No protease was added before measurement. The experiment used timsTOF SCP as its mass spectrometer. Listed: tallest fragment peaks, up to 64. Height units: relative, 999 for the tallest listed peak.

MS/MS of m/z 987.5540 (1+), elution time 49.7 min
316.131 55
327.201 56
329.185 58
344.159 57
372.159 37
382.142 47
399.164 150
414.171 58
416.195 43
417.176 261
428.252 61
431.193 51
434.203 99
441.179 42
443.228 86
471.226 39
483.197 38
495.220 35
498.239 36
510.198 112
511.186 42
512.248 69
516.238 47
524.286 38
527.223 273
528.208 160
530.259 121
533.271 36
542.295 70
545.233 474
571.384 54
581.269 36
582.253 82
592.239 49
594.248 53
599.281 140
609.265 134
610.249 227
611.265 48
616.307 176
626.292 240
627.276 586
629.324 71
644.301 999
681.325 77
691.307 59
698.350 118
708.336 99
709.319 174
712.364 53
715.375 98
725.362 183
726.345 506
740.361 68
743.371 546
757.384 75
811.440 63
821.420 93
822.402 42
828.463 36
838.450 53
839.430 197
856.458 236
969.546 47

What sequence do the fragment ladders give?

Precursor at m/z 987.5540 and 1+, hence neutral mass 986.547 Da.

The b-ion series, read from the N-terminus, with a start of 1.007 (one proton):
b? 316.131: +315.124 = perhaps E + W (order unknown)
b? 417.176: +101.045 = T
b? 545.233: +128.057 = Q
b? 644.301: +99.068 = V
b? 743.371: +99.070 = V
b? 856.458: +113.087 = L/I
Between the last b ion and the whole peptide (MH+ - H2O): 113.09 = L/I

Result: [315.124 Da]TQVVLL, incomplete where a mass is shown. L = Leu or Ile.

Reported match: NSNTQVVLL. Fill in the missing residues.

NSN accounts for the 315.124 gap (calc. 315.118).
Whole peptide: calculated 986.540 Da, measured 986.547.

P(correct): 99%
Fragment annotation: b3 316.131, int. QVV 327.201, int. TQV 329.185, int. NTQ 344.159, b4-18 399.164, b4 417.176, int. TQVV 428.252, int. SNTQ 431.193, int. NTQV 443.228, b5-18 527.223, b5-17 528.208, b5 545.233, y5 571.384, a6 616.307, b6-18 626.292, b6-17 627.276, b6 644.301, a7 715.375, b7-18 725.362, b7-17 726.345, b7 743.371, a8 828.463, b8-18 838.450, b8-17 839.430, b8 856.458, precursor-18 969.546